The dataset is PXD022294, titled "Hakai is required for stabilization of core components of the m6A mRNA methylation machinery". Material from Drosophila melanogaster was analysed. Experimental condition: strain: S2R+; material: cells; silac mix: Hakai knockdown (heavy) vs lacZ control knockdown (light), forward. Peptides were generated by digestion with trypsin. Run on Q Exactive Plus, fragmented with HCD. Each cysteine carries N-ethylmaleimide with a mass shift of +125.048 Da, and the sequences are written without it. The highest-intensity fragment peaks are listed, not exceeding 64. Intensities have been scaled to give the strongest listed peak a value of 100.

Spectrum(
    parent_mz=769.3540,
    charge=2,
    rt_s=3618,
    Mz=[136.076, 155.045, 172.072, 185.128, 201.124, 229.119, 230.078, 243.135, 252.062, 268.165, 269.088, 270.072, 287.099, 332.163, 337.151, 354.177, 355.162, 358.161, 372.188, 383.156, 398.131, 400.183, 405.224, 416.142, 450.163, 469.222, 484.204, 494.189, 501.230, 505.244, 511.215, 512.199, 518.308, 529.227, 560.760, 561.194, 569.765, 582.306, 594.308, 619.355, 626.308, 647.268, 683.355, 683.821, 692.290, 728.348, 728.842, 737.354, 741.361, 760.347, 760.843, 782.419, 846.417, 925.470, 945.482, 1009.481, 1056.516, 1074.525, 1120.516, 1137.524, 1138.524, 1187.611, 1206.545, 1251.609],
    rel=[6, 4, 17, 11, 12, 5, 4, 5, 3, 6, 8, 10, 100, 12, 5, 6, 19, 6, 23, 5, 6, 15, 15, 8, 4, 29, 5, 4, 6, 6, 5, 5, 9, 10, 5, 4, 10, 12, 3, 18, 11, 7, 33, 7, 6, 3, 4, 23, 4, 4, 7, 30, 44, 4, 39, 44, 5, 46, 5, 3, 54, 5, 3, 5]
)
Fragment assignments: y(1)+ 185.13 | y(2)+ 332.16 | y(3)+ 469.22 | y(4)+ 582.31 | y(5)+ 683.36 | y(6)+ 846.42 | y(7)+ 1009.48 | y(7)++ 505.24 | y(8)+ 1138.52 | y(8)++ 569.77 | y(9)+ 1251.61 | y(9)++ 626.31 | y(10)++ 683.82 | b(2)+ 172.07 | b(3)+ 287.10 | b(4)+ 400.18 | b(5)+ 529.23 | b(6)+ 692.29 | b(10)+ 1206.55 | y(2)-CH4SO+ 268.17 | y(3)-CH4SO+ 405.22 | y(4)-CH4SO+ 518.31 | y(5)-CH4SO+ 619.36 | y(6)-CH4SO+ 782.42 | y(7)-CH4SO+ 945.48 | y(8)-CH4SO+ 1074.53 | y(8)-H2O+ 1120.52 | y(8)-H2O++ 560.76 | y(9)-CH4SO+ 1187.61 | y(9)-CH4SO++ 594.31 | b(2)-NH3+ 155.05 | b(3)-H2O+ 269.09 | b(3)-NH3+ 270.07 | b(4)-NH3+ 383.16 | b(5)-H2O+ 511.22 | b(5)-NH3+ 512.20 | a(4)+ 372.19 | a(5)+ 501.23 | precursor-CH4SO++ 737.35 | precursor-H2O++ 760.35 | precursor-NH3++ 760.84 | int. DI-CO 201.12 | int. DI 229.12 | int. ND 230.08 | int. IE 243.14 | int. DIE 358.16 | imm. Y 136.08
Sequence: GNDIEYYTIHM(+15.99)R(+10.01) [high, 99%]
PTMs: oxidation on M11 and a heavy SILAC label on R12
Calculated monoisotopic mass: 1536.6906 Da
Explained intensity: 89%
Protein's organism: Drosophila melanogaster
Measured neutral mass: 1536.693 Da
Order not shown by the fragments: G1-N2